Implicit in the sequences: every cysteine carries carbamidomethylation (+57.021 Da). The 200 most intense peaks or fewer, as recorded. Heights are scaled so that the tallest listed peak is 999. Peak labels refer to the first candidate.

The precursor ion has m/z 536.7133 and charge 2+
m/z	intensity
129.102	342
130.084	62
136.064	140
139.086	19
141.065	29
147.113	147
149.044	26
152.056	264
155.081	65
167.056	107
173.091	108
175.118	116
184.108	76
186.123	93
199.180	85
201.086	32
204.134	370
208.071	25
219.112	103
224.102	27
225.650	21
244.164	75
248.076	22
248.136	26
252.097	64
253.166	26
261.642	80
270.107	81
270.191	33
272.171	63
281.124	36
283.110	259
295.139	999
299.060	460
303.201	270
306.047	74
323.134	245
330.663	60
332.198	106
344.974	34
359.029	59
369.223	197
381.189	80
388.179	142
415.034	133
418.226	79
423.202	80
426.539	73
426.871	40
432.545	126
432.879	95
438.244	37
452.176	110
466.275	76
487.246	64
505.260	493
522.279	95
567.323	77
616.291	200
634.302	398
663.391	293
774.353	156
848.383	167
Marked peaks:
y1	147.11
y2	204.13
y3	303.20
y4	418.23
y5	505.26
y6	634.30
b2	201.09
y1-18	129.10
y1-17	130.08
y2-18	186.12
y5-18	487.25
y6-18	616.29
y8-98	774.35
y9-98^2+	423.20
b3-98	270.11
a2	173.09
Peptide candidates: {"EAS[Phospho]AESDVGK": "99%"}
Mass error: -0.1 ppm | Protein match: Protein ITPRID2 (ITPRID2, P28290) | Protein positions: 639-648 | Taxon: Homo sapiens | Precursor neutral mass: 1071.412 Da | Order not shown by the fragments: E1-A2, S3-A4

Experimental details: Organism of origin: Homo sapiens. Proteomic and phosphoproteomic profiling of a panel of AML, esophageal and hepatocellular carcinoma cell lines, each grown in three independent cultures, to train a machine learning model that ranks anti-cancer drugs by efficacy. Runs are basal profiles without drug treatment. The sample: material: cancer cell line. The enzyme used for digestion was trypsin. Data acquired on Q Exactive Plus.